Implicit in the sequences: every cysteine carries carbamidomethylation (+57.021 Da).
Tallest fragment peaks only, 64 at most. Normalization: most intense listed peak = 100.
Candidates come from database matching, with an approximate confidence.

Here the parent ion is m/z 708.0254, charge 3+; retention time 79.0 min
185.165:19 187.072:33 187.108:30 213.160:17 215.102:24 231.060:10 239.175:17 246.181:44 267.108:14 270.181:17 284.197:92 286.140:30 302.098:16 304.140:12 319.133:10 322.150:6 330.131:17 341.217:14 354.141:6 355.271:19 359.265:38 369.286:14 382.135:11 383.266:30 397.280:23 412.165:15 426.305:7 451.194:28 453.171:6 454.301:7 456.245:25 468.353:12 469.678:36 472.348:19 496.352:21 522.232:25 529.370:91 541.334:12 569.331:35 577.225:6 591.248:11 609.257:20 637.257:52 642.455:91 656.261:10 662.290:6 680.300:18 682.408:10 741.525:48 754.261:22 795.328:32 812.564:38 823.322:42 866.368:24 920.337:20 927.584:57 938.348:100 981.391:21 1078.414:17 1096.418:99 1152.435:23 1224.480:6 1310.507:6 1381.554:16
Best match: SAPSHEADADDVDAVLGLLVK
Estimated confidence: very strong, 99%
Modified residues: none
Elemental formula: C91H148N24O34
Precursor error: -2.2 ppm
Share of listed intensity explained: 72%
Cleavages seen: 14 of 20
Neutral mass: 2121.054 Da
Order not shown by the fragments: S1-E6, V20-K21
Peaks accounted for: b11 (1096.418), internal-AVL (284.197), y6 (642.455), y5 (529.370), y9 (927.584), internal-PSHEAD (637.257), y7 (741.525), y2 (246.181), y8 (812.564), y3 (359.265), internal-AD (187.072), b8 (795.328), internal-VLGL (383.266), internal-VDA (286.140), internal-DV-CO (187.108), internal-PSHE (451.194), internal-PSHEA (522.232), b9 (866.368), internal-DV (215.102), internal-LGLL (397.280), b10 (981.391), b6 (609.257), internal-VL-CO (185.165), y4 (472.348), b7 (680.300), internal-VL (213.160), internal-VLG (270.181), internal-DDV (330.131), b11-H2O (1078.414), internal-DAD (302.098), b14 (1381.554), internal-AVLG (341.217), internal-HE (267.108), internal-PSH-H2O (304.140), b6-H2O (591.248), internal-DD (231.060), internal-HEAD (453.171), internal-PSH (322.150), internal-SHE (354.141), b13 (1310.507), b7-H2O (662.290)

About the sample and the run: Derived from Leishmania mexicana MHOM/GT/2001/U1103. The study asks how loss of the axonemal protein CFAP44 changes the protein composition of the Leishmania mexicana flagellar axoneme. Flagellar skeletons were purified from CFAP44 knockout promastigotes and the parental Cas9 T7 line and compared by label-free quantitative proteomics. Sample details: strain: MHOM/GT/2001/U1103 Cas9 T7; material: flagellar skeletons (axonemes) of promastigotes; genotype: parental (Cas9 T7); extract: detergent- and salt-insoluble flagellar skeleton fraction. Protease used: trypsin. Setup: Q Exactive, HCD.